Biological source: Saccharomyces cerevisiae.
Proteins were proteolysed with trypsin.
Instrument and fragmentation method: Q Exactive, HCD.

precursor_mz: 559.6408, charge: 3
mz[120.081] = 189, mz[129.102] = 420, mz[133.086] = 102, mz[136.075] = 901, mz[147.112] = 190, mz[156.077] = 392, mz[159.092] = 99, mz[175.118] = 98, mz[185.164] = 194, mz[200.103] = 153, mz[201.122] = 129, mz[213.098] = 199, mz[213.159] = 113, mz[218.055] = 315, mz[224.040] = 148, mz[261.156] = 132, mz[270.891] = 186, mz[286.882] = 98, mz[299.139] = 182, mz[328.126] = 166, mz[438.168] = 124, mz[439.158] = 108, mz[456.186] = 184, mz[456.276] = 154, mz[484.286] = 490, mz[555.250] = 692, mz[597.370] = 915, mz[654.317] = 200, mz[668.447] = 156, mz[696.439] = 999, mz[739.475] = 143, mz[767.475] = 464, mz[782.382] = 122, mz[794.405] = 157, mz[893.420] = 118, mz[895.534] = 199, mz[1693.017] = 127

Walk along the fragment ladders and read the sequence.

Precursor (3+) at m/z 559.6408: neutral mass 1675.901 Da.

y series, read from the C-terminus, beginning at water plus a proton (19.018):
y1 156.077: +137.059 = H
y2 213.098: +57.021 = G
y3 328.126: +115.028 = D
y4 456.186: +128.060 = Q
y5 555.250: +99.064 = V
y6 654.317: +99.067 = V
y7 782.382: +128.065 = Q
Gap from the last y ion to MH+: 894.53 = an unread stretch

b series (read from the N-terminus; start 1.007, a proton):
b(n) 484.286: +483.279 = an unread stretch
b(n) 597.370: +113.084 = L/I
b(n) 696.439: +99.069 = V
b(n) 767.475: +71.036 = A
b(n) 895.534: +128.059 = Q

Combined: [483.279]LVAQQVVQDGH. These steps give only the mass of each gap. Each L may be isoleucine.

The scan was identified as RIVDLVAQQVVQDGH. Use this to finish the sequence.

RIVD accounts for the 483.279 gap (calc. 483.281).
Total: 1675.901 Da calculated, 1675.901 Da from the precursor.

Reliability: high, 99%
Ion assignments: 156.077 [y1]; 213.098 [y2]; 328.126 [y3]; 456.186 [y4]; 555.250 [y5]; 654.317 [y6]; 782.382 [y7]; 484.286 [b4]; 597.370 [b5]; 696.439 [b6]; 767.475 [b7]; 895.534 [b8]; 438.168 [y4-H2O]; 439.158 [y4-NH3]; 668.447 [a6]; 185.164 [int. IV-CO]; 200.103 [int. AQ]; 213.159 [int. IV]